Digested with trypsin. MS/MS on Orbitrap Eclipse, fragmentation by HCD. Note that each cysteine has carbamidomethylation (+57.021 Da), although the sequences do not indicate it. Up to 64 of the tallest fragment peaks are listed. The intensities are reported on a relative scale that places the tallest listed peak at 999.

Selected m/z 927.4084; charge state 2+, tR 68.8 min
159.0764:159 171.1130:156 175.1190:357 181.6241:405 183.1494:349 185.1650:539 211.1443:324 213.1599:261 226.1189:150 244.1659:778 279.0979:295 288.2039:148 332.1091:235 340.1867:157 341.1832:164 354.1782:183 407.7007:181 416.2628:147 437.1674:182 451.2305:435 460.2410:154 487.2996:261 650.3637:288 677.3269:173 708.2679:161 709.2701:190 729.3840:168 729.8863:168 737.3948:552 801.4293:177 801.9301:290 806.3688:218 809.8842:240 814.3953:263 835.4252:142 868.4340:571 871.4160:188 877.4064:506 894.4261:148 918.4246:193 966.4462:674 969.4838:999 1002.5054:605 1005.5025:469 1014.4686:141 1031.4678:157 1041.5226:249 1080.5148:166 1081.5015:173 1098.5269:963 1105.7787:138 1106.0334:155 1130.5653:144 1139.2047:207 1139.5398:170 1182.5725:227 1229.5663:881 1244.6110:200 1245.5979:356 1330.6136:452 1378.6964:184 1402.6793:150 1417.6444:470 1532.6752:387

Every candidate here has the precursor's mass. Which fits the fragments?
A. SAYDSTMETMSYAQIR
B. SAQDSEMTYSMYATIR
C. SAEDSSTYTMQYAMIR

Option A, SAYDSTMETMSYAQIR. Number of matched b and y ions: 15 for A, 3 for B and 3 for C.

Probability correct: 99%
Annotation: 969.4838 -> y8+, 1098.5269 -> y9+, 1229.5663 -> y10+, 868.4340 -> y7+, 737.3948 -> y6+, 1417.6444 -> y12+, 1330.6136 -> y11+, 1532.6752 -> y13+, 175.1190 -> y1+, 650.3637 -> y5+, 487.2996 -> y4+, 437.1674 -> b4+, 1081.5015 -> y9-NH3+, 1080.5148 -> y9-H2O+, 159.0764 -> b2+, 288.2039 -> y2+, 416.2628 -> y3+
Likely also present: TDDYLDQPCLETINR (2+, m/z 926.93): 332.1091 -> b3+, 1002.5054 -> y8+, 1130.5653 -> y9+, 1245.5979 -> y10+